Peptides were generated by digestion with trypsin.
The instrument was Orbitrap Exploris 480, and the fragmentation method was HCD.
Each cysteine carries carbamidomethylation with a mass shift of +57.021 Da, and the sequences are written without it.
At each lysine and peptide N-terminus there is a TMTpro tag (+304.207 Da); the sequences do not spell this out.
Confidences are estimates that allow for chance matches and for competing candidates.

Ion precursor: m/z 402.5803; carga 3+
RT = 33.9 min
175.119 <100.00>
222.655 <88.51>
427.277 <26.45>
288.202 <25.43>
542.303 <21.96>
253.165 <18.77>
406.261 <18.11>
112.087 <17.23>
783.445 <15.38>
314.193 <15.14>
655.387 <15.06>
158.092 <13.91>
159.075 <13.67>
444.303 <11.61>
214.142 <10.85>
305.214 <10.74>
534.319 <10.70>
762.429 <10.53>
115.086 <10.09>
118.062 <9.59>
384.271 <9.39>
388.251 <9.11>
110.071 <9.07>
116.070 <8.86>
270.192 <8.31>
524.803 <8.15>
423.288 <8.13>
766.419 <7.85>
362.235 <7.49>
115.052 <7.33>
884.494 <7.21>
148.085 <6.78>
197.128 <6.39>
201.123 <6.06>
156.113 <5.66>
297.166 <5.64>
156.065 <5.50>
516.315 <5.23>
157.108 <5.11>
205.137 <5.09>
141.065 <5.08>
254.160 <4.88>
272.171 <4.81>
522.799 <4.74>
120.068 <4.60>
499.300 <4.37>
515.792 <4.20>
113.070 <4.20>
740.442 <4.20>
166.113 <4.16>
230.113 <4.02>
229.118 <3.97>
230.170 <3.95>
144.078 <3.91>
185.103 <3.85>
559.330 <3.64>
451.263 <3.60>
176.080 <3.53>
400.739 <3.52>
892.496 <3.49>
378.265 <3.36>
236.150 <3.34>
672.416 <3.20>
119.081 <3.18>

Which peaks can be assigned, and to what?
112.087 (imm R-NH3), 157.108 (y1-H2O), 158.092 (y1-NH3), 166.113 (y2 2+), 175.119 (y1), 201.123 (internal LD-CO), 214.142 (y3-NH3 2+), 222.655 (y3 2+), 229.118 (internal LD), 270.192 (internal LR), 305.214 (whole tag), 314.193 (y2-NH3), 378.265 (a1), 400.739 (y6 2+), 406.261 (b1), 427.277 (y3-NH3), 444.303 (y3), 516.315 (b6 2+), 534.319 (b2), 542.303 (y4-NH3), 559.330 (y4), 655.387 (y5-NH3), 672.416 (y5), 762.429 (b4), 783.445 (y6-NH3)

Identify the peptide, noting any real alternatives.
TQLDLRR
Posterior probability: 0.99

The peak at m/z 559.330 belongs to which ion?
m/z 559.330 is assigned as y4, that is, the last 4 residues (DLRR), charge 1+.

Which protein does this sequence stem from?
Phospholipid transfer protein (PLTP, P55058), residues 386 to 392.

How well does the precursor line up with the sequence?
That is an error of -1.8 ppm, since the calculated m/z is 402.5810.